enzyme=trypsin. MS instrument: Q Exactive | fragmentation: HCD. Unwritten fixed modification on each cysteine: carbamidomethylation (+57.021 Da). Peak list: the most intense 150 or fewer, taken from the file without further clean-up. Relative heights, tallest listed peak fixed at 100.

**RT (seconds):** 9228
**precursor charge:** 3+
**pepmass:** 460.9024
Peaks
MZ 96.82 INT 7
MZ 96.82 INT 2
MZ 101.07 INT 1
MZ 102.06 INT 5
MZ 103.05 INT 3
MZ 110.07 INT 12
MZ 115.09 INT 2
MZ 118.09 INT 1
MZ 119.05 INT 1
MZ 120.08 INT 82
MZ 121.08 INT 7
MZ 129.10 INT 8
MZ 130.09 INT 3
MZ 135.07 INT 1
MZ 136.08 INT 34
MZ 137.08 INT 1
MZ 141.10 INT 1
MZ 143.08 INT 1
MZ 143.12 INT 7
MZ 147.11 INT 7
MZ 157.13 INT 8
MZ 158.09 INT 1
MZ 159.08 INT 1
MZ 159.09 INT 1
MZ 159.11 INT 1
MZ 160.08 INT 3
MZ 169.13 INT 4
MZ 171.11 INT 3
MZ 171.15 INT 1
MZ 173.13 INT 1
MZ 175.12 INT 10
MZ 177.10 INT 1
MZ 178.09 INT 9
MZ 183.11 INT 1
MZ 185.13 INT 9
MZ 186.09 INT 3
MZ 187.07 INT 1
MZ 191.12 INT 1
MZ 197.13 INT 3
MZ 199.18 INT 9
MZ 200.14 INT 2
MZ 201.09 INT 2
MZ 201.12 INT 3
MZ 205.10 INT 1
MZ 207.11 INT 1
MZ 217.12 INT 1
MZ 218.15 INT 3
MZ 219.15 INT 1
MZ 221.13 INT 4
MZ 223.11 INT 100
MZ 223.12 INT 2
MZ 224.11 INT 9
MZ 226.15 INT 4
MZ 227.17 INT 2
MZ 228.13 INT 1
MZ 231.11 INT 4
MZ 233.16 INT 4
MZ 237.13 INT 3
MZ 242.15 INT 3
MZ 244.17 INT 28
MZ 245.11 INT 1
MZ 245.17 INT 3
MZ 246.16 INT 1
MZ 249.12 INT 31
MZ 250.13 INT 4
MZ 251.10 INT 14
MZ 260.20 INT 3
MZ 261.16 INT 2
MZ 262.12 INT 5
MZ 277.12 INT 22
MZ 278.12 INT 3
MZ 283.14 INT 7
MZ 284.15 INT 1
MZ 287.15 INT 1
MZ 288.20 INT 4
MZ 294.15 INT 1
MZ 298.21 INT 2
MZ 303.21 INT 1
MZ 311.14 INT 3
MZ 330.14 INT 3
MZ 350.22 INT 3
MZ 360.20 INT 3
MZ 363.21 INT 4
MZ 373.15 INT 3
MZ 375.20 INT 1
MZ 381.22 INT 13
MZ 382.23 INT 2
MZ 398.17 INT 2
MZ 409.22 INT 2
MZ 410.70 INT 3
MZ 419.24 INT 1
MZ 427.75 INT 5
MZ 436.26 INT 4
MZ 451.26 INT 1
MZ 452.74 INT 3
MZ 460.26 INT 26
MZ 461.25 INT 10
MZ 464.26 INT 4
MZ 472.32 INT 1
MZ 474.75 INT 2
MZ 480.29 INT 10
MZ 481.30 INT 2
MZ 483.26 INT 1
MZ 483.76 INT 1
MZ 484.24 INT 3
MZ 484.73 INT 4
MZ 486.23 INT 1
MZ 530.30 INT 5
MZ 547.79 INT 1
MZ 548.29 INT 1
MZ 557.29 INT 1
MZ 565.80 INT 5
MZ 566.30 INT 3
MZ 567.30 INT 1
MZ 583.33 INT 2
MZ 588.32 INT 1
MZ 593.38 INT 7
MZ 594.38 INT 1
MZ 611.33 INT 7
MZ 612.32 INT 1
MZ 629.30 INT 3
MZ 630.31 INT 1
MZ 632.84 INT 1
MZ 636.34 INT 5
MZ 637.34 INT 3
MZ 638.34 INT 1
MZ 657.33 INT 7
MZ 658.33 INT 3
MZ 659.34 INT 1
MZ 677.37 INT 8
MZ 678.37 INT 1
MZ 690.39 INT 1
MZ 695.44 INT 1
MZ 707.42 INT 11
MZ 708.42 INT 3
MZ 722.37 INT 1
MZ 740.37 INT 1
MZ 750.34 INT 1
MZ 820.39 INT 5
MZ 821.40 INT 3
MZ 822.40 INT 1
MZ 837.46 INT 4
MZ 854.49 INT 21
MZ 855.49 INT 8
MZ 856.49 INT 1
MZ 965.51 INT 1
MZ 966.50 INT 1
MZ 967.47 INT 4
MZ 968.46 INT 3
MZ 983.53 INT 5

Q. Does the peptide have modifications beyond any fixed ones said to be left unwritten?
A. Modifications to report: none.

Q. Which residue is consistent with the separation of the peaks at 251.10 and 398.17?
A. The step is 147.07; phenylalanine (F) has residue mass 147.07 and matches it.

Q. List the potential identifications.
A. SYFEFNLVHPK (confidence 0.99)

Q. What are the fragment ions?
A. [(102.06, "E immonium"), (110.07, "H immonium"), (120.08, "F immonium"), (121.08, "F immonium iso1"), (129.10, "y1-H2O"), (130.09, "y1-NH3"), (136.08, "Y immonium"), (137.08, "Y immonium iso1"), (147.11, "y1"), (191.12, "y3++"), (200.14, "internal NL-CO"), (223.11, "a2"), (224.11, "a2 iso1"), (226.15, "y2-H2O"), (228.13, "internal NL"), (237.13, "internal VH"), (244.17, "y2"), (245.17, "y2 iso1"), (249.12, "internal FE-CO"), (250.13, "internal FE-CO iso1"), (251.10, "b2"), (262.12, "internal FN"), (277.12, "internal FE"), (278.12, "internal FE iso1"), (283.14, "internal YF-CO"), (284.15, "internal YF-CO iso1"), (311.14, "internal YF"), (350.22, "internal LVH"), (363.21, "y3-H2O"), (375.20, "internal FNL"), (381.22, "y3"), (382.23, "y3 iso1"), (398.17, "b3"), (419.24, "y7-NH3++"), (427.75, "y7++"), (464.26, "internal NLVH"), (480.29, "y4"), (481.30, "y4 iso1"), (483.26, "y8-H2O++"), (557.29, "y9-NH3++"), (565.80, "y9++"), (566.30, "y9++ iso1"), (593.38, "y5"), (594.38, "y5 iso1"), (690.39, "y6-NH3"), (707.42, "y6"), (708.42, "y6 iso1"), (837.46, "y7-NH3"), (854.49, "y7"), (855.49, "y7 iso1"), (856.49, "y7 iso2"), (983.53, "y8")]